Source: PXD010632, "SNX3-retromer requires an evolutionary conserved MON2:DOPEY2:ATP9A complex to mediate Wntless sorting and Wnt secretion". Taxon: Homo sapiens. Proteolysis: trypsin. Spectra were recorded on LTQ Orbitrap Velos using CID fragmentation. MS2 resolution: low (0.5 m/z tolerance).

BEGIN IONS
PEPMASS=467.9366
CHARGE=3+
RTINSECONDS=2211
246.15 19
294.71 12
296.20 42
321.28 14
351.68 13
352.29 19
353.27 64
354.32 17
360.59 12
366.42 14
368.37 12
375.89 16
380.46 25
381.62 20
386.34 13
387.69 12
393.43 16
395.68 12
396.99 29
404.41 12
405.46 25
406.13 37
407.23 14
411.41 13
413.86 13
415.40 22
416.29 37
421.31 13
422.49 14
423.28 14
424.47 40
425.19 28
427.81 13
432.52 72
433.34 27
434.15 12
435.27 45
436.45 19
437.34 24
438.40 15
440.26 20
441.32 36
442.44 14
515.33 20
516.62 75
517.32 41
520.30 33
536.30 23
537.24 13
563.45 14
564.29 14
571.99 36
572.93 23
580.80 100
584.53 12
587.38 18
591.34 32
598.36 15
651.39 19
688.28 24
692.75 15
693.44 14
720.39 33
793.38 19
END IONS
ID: QLQLAQEAAQK[Label:13C(6)15N(2)]R[Label:13C(6)15N(4)]
Reliability: 0.99
PTMs: a heavy SILAC label on K11 and a heavy SILAC label on R12 | Bonds covered: 7 of 11 | From protein: Plectin (PLEC, Q15149) | Residues: 2172-2183 | Protein's organism: Homo sapiens
Peak labels: 296.20 is y5^2; 321.28 is y2; 360.59 is y6^2; 406.13 is b7^2; 424.47 is y7^2; 516.62 is y9^2; 520.30 is y4; 536.30 is b5-H2O; 580.80 is y10^2; 591.34 is y5; 720.39 is y6